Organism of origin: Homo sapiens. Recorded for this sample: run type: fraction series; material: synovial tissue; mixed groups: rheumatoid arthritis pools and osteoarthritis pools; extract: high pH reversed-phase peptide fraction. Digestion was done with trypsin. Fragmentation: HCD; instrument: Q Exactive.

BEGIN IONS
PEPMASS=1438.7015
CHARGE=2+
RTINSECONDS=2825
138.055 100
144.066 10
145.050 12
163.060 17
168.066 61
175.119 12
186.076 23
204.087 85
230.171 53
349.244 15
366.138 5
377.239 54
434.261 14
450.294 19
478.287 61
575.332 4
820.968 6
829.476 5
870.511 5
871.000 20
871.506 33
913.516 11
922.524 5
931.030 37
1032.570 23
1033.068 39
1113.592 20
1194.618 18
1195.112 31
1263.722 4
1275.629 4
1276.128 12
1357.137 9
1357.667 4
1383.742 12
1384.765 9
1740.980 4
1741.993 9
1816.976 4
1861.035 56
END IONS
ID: [+229.1629]-FTPPVVN[+1216.4229]VTWLR selected as M+2 (0.90)
Formula: C123[13C]4H201N20[15N]O53; Theoretical neutral mass: 2873.3783 Da; Explained intensity: 81%; Cleavages seen: 4 of 11; From protein: HLA class II histocompatibility antigen, DR alpha chain (HLA-DRA, P01903); Residues: 137-148; Stretches of unproven order: P4-L11
Fragment ions: 138.055: ox HexNAc fragment; 144.066: ox HexNAc fragment; 168.066: ox HexNAc-2H2O; 175.119: y1+; 186.076: ox HexNAc-H2O; 204.087: ox HexNAc; 230.171: whole tag; 349.244: a1+; 366.138: ox HexHexNAc; 377.239: b1+; 450.294: a2+; 478.287: b2+; 575.332: b3+; 829.476: Y0++; 931.030: Y1++; 1032.570: Y2++; 1033.068: Y2++ isotope; 1113.592: Y3++; 1194.618: Y4++; 1195.112: Y4++ isotope; 1263.722: y11-H2O+; 1275.629: Y5++; 1276.128: Y5++ isotope; 1861.035: Y1+